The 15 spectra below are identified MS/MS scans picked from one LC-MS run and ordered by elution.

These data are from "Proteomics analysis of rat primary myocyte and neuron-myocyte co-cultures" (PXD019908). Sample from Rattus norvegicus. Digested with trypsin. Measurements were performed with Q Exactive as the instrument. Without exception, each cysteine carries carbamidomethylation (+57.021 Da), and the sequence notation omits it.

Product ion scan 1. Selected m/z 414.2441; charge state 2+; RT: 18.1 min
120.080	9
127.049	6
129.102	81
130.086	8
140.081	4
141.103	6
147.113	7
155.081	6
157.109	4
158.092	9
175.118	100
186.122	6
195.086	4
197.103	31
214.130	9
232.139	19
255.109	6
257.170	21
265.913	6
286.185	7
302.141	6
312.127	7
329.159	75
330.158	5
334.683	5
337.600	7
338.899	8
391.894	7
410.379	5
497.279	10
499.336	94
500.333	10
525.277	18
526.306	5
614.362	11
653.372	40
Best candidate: GRDPVKR
Chance of being right: 98%
Matched peaks:
- 175.118: y1 +R
- 499.336: y4 +PVK
- 614.362: y5 +D
- 214.130: b2 +GR
- 329.159: b3 +D
- 525.277: b5 +PV
- 653.372: b6 +K
- 157.109: y1-18
- 158.092: y1-17
- 286.185: y2-17
- 197.103: b2-17
- 312.127: b3-17

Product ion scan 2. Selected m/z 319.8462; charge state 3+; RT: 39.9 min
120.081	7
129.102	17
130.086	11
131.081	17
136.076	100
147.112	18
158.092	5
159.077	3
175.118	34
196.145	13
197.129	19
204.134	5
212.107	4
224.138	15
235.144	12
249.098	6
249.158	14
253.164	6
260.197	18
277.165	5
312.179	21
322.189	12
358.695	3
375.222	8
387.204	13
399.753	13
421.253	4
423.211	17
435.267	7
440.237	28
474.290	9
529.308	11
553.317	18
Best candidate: QLYLQHR
Chance of being right: 99%
Matched peaks:
- 175.118: y1 +R
- 312.179: y2 +H
- 440.237: y3 +Q
- 553.317: y4 +L
- 277.165: y4^2
- 358.695: y5^2 +Y
- 158.092: y1-17
- 423.211: y3-17
- 212.107: y3-17^2
- 224.138: b2-18
- 387.204: b3-18
- 136.076: imm. Y

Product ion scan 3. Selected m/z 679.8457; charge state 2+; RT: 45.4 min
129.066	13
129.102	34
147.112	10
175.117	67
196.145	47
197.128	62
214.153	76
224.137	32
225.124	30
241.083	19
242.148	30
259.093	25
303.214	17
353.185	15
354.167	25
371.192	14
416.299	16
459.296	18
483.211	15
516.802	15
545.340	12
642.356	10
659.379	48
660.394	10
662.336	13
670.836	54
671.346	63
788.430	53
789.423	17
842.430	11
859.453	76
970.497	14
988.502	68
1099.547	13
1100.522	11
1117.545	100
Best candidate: QLEEAENELKR
Chance of being right: 99%
Matched peaks:
- 175.117: y1 +R
- 303.214: y2 +K
- 416.299: y3 +L
- 545.340: y4 +E
- 659.379: y5 +N
- 788.430: y6 +E
- 859.453: y7 +A
- 988.502: y8 +E
- 1117.545: y9 +E
- 242.148: b2 +QL
- 371.192: b3 +E
- 642.356: y5-17
- 842.430: y7-17
- 970.497: y8-18
- 1099.547: y9-18
- 1100.522: y9-17
- 224.137: b2-18
- 225.124: b2-17
- 353.185: b3-18
- 354.167: b3-17
- 483.211: b4-17
- 214.153: a2
- 670.836: precursor-18^2
- 671.346: precursor-17^2
- 241.083: int EE-18
- 259.093: int EE

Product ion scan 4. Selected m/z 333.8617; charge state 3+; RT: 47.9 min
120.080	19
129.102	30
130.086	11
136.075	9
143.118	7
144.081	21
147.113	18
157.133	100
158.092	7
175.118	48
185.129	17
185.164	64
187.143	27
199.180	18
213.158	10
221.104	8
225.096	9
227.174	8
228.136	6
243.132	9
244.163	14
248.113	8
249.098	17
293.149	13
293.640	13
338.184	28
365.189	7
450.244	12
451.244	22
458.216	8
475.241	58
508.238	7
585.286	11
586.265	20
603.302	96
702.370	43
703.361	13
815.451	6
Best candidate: ALLVQHYR
Chance of being right: 99%
Matched peaks:
- 175.118: y1 +R
- 338.184: y2 +Y
- 475.241: y3 +H
- 603.302: y4 +Q
- 702.370: y5 +V
- 815.451: y6 +L
- 185.129: b2 +AL
- 158.092: y1-17
- 458.216: y3-17
- 585.286: y4-18
- 293.640: y4-17^2
- 157.133: a2
- 185.164: int LV-28
- 199.180: int LL-28
- 213.158: int LV
- 227.174: int LL
- 228.136: int VQ
- 136.075: imm. Y

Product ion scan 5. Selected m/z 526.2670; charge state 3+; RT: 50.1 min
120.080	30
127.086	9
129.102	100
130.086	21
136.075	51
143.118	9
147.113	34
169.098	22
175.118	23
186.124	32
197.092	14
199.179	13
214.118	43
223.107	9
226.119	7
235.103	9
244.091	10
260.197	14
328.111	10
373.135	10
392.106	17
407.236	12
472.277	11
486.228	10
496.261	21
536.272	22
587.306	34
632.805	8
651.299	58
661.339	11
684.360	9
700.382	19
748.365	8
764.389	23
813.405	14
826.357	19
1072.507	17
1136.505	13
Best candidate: VNVKNEEIDEM[Oxidation]IK
Chance of being right: 99%
Matched peaks:
- 147.113: y1 +K
- 260.197: y2 +I
- 407.236: y3 +M[Oxidation]
- 536.272: y4 +E
- 651.299: y5 +D
- 764.389: y6 +I
- 1136.505: y9 +NEE
- 632.805: y10^2 +K
- 214.118: b2 +VN
- 684.360: b6
- 813.405: b7 +E
- 129.102: y1-18
- 130.086: y1-17
- 472.277: y4-64
- 587.306: y5-64
- 700.382: y6-64
- 1072.507: y9-64
- 197.092: b2-17
- 186.124: a2
- 373.135: int NEE

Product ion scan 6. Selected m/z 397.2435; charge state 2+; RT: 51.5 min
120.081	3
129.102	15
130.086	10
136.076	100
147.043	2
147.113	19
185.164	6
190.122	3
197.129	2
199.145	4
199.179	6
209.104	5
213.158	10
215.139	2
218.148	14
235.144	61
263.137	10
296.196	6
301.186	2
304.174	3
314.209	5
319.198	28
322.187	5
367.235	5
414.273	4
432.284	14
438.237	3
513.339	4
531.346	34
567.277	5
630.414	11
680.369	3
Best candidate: YVVLTAK
Chance of being right: 99%
Matched peaks:
- 147.113: y1 +K
- 218.148: y2 +A
- 319.198: y3 +T
- 432.284: y4 +L
- 531.346: y5 +V
- 630.414: y6 +V
- 263.137: b2 +YV
- 129.102: y1-18
- 130.086: y1-17
- 301.186: y3-18
- 414.273: y4-18
- 513.339: y5-18
- 235.144: a2
- 185.164: int VL-28
- 197.129: int LT-18
- 213.158: int VL
- 215.139: int LT
- 136.076: imm. Y

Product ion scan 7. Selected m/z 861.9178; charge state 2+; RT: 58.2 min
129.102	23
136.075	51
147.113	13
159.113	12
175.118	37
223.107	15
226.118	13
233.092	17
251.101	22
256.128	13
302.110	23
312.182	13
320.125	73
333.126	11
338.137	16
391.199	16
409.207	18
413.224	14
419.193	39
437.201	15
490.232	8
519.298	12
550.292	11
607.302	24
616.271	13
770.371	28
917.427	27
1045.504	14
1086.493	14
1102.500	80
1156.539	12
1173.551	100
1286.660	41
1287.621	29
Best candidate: YSSVIAGQFYGHTHR
Chance of being right: 99%
Matched peaks:
- 175.118: y1 +R
- 312.182: y2 +H
- 413.224: y3 +T
- 607.302: y5 +GH
- 770.371: y6 +Y
- 917.427: y7 +F
- 1045.504: y8 +Q
- 1102.500: y9 +G
- 1286.660: y11 +IA
- 251.101: b2 +YS
- 338.137: b3 +S
- 437.201: b4 +V
- 550.292: b5 +I
- 1173.551: b11
- 233.092: b2-18
- 320.125: b3-18
- 419.193: b4-18
- 1156.539: b11-17
- 223.107: a2
- 409.207: a4
- 136.075: imm. Y

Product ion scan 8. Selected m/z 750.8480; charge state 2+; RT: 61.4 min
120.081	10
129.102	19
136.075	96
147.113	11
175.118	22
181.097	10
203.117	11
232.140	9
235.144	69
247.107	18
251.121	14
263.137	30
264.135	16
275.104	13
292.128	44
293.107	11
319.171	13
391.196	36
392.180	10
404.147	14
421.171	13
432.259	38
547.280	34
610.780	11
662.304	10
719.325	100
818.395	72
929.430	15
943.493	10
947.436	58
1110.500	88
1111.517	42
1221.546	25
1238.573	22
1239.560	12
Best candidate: VYQYEVGDDLSGR
Chance of being right: 99%
Matched peaks:
- 175.118: y1 +R
- 232.140: y2 +G
- 319.171: y3 +S
- 432.259: y4 +L
- 547.280: y5 +D
- 662.304: y6 +D
- 719.325: y7 +G
- 818.395: y8 +V
- 947.436: y9 +E
- 1110.500: y10 +Y
- 1238.573: y11 +Q
- 263.137: b2 +VY
- 391.196: b3 +Q
- 929.430: y9-18
- 1221.546: y11-17
- 610.780: y11-18^2
- 235.144: a2
- 292.128: int YQ
- 392.180: int YEV
- 421.171: int QYE
- 136.075: imm. Y

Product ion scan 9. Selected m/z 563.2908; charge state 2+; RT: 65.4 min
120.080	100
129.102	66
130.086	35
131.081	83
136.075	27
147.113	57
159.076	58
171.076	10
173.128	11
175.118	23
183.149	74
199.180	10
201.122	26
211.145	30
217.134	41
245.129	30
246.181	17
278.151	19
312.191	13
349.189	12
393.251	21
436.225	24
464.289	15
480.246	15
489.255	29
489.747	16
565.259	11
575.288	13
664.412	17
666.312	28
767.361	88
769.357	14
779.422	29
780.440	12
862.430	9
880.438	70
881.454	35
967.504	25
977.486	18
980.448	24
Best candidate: SASTDSLAFVK
Chance of being right: 99%
Matched peaks:
- 147.113: y1 +K
- 246.181: y2 +V
- 393.251: y3 +F
- 464.289: y4 +A
- 664.412: y6 +SL
- 779.422: y7 +D
- 967.504: y9 +ST
- 159.076: b2 +SA
- 129.102: y1-18
- 130.086: y1-17
- 131.081: a2
- 120.080: imm. F

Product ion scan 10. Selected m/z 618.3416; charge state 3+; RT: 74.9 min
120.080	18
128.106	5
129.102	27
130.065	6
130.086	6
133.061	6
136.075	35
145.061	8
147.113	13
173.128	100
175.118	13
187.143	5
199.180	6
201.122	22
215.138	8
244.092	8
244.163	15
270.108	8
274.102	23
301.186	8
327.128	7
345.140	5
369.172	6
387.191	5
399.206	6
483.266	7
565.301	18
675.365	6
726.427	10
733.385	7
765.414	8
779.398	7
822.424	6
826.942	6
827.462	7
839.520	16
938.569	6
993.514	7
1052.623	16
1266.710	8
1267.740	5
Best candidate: SISGEIDVNVIARPSAPK
Chance of being right: 90%
Matched peaks:
- 147.113: y1 +K
- 244.163: y2 +P
- 726.427: y7
- 839.520: y8 +I
- 938.569: y9 +V
- 1052.623: y10 +N
- 1266.710: y12 +DV
- 826.942: y16^2
- 201.122: b2 +SI
- 129.102: y1-18
- 130.086: y1-17
- 173.128: a2
- 145.061: int SG
- 274.102: int SGE

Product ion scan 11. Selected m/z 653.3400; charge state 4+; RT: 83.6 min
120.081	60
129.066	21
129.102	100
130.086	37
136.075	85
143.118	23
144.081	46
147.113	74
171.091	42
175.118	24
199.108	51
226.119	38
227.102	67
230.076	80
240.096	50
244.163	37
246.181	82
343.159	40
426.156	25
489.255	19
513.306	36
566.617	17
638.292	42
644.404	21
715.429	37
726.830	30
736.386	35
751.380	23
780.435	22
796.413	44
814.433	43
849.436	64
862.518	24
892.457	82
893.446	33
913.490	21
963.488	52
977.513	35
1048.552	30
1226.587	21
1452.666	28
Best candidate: LKGEIDASVPEMEADLRGPQIDVK
Chance of being right: 90%
Matched peaks:
- 147.113: y1 +K
- 246.181: y2 +V
- 513.306: y9^2
- 736.386: y13^2
- 849.436: y15^2 +PE
- 566.617: y15^3
- 814.433: b8
- 913.490: b9 +V
- 129.102: y1-18
- 130.086: y1-17
- 796.413: b8-18

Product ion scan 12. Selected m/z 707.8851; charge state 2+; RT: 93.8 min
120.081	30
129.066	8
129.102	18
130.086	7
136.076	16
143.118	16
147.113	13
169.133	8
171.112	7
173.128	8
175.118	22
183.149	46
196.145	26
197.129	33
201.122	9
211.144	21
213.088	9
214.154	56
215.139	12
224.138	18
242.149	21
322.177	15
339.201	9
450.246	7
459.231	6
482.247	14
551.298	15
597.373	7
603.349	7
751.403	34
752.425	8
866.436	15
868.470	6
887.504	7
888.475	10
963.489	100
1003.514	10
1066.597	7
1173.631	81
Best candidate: QLPLPDSITGFAR
Chance of being right: 99%
Matched peaks:
- 175.118: y1 +R
- 450.246: y4 +GFA
- 551.298: y5 +T
- 866.436: y8 +DSI
- 963.489: y9 +P
- 482.247: y9^2
- 1173.631: y11 +PL
- 242.149: b2 +QL
- 339.201: b3 +P
- 751.403: b7
- 224.138: b2-18
- 322.177: b3-17
- 214.154: a2
- 173.128: int SI-28
- 183.149: int LP-28
- 197.129: int IT-18
- 201.122: int SI
- 211.144: int LP
- 213.088: int PD
- 215.139: int IT
- 120.081: imm. F

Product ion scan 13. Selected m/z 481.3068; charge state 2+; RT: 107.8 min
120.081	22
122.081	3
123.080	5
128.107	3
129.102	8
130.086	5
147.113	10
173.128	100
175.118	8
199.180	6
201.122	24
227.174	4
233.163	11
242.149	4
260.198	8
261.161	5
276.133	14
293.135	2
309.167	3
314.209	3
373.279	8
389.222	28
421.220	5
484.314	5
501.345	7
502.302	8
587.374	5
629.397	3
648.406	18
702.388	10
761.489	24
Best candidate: SLLFQLLK
Chance of being right: 99%
Matched peaks:
- 147.113: y1 +K
- 260.198: y2 +L
- 373.279: y3 +L
- 501.345: y4 +Q
- 648.406: y5 +F
- 761.489: y6 +L
- 201.122: b2 +SL
- 314.209: b3 +L
- 129.102: y1-18
- 130.086: y1-17
- 484.314: y4-17
- 173.128: a2
- 199.180: int LL-28
- 227.174: int LL
- 233.163: int LF-28
- 242.149: int QL
- 261.161: int LF
- 276.133: int FQ
- 502.302: int LLFQ
- 120.081: imm. F

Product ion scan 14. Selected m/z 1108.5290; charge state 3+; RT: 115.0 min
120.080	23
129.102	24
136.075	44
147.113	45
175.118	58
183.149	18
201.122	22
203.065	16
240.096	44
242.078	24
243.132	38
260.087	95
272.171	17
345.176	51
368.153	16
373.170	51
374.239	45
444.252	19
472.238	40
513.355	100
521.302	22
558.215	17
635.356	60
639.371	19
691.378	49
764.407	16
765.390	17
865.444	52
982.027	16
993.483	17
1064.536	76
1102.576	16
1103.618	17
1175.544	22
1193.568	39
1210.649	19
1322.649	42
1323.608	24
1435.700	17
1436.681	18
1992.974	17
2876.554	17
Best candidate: SDGLVTDSSAELQSLEQQLEEAQTENFNIK
Chance of being right: 99%
Matched peaks:
- 147.113: y1 +K
- 374.239: y3 +NI
- 521.302: y4 +F
- 635.356: y5 +N
- 764.407: y6 +E
- 865.444: y7 +T
- 993.483: y8 +Q
- 1064.536: y9 +A
- 1193.568: y10 +E
- 1435.700: y12 +LE
- 203.065: b2 +SD
- 260.087: b3 +G
- 373.170: b4 +L
- 472.238: b5 +V
- 1175.544: b12
- 129.102: y1-18
- 242.078: b3-18
- 345.176: a4
- 201.122: int VT
- 243.132: int EL
- 120.080: imm. F

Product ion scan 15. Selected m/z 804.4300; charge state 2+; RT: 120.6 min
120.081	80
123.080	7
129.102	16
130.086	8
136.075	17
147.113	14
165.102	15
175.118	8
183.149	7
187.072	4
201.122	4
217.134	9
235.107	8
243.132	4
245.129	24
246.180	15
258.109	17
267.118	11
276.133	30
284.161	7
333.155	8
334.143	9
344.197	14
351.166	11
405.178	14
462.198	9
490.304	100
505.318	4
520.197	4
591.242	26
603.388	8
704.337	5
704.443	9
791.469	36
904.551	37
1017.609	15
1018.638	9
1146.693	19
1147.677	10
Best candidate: ADFQEIISTLPFVK
Chance of being right: 90%
Matched peaks:
- 147.113: y1 +K
- 246.180: y2 +V
- 490.304: y4 +PF
- 603.388: y5 +L
- 704.443: y6 +T
- 791.469: y7 +S
- 904.551: y8 +I
- 1146.693: y10 +EI
- 187.072: b2 +AD
- 334.143: b3 +F
- 462.198: b4 +Q
- 591.242: b5 +E
- 704.337: b6 +I
- 129.102: y1-18
- 130.086: y1-17
- 201.122: int IS
- 217.134: int PF-28
- 245.129: int PF
- 258.109: int QE
- 276.133: int FQ
- 344.197: int PFV
- 405.178: int FQE
- 120.081: imm. F